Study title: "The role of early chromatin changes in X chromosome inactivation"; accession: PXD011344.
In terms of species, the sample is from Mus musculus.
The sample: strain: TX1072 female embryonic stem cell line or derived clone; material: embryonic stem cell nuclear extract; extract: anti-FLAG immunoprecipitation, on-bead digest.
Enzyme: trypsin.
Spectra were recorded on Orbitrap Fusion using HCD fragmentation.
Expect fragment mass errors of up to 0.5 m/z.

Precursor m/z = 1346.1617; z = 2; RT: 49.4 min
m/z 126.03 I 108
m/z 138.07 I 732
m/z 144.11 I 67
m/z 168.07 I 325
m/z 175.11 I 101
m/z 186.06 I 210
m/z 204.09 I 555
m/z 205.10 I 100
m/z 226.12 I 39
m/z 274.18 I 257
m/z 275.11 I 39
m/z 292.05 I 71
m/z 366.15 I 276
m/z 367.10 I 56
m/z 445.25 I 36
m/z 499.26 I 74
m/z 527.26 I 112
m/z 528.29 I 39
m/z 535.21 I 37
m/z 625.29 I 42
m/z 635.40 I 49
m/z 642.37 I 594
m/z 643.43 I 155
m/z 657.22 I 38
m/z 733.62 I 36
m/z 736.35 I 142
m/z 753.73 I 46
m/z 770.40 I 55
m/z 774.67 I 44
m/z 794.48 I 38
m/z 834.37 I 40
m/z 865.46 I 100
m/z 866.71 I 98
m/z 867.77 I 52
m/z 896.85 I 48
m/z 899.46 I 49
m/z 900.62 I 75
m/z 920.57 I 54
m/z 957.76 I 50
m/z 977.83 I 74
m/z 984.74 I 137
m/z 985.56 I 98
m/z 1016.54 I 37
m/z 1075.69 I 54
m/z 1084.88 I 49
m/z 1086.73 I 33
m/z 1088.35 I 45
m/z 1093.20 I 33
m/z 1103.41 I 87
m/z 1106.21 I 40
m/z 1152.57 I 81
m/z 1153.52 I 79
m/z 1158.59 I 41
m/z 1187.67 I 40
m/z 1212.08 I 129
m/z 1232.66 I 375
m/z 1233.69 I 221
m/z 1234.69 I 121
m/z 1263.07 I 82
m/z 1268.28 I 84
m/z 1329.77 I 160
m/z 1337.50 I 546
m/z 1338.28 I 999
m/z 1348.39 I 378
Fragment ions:
mz,ion
175.11,y1 +R
635.40,y5
736.35,y6 +T
865.46,y7 +E
896.85,y15^2
1268.28,y21^2
527.26,b4
642.37,b5 +D
770.40,b6 +K
899.46,b7 +E
1158.59,b9 +QM
1016.54,y17-H2O^2
625.29,b5-NH3
499.26,a4
1337.50,parent-H2O^2
528.29,b4 iso1
643.43,b5 iso1
First choice: RLQEDKEQMAQQLVEETQGFQR
Confidence: 99%
Modifications: none
Chemical formula: C112H183N35O40S
Calculated monoisotopic mass: 2690.3082 Da
Precursor error: +0.2 ppm
Bonds covered: 10 of 21
From protein: Plectin (Plec, Q9QXS1)
Taxon: Mus musculus